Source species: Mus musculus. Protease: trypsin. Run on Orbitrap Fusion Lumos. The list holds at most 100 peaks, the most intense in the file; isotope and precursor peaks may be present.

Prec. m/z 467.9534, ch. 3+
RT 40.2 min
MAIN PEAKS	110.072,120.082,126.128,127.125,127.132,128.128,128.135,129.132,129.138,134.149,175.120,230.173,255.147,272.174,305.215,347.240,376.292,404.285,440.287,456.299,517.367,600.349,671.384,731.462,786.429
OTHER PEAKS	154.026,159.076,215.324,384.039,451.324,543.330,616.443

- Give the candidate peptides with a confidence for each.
    (+304.21)-VLVDAGSALPR, probability 0.99

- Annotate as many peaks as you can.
  126.128: reporter ion | 127.125: reporter ion | 127.132: reporter ion | 128.128: reporter ion | 128.135: reporter ion | 129.132: reporter ion | 129.138: reporter ion | 134.149: reporter ion | 159.076: int. SA | 175.120: y1 | 255.147: y2-NH3 | 272.174: y2 | 305.215: tag ion | 376.292: a1 | 404.285: b1 | 456.299: y4 | 517.367: b2 | 543.330: y5 | 600.349: y6 | 616.443: b3 | 671.384: y7 | 731.462: b4 | 786.429: y8

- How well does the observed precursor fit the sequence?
  The m/z calculates to 467.9510, so the error is +5.1 ppm.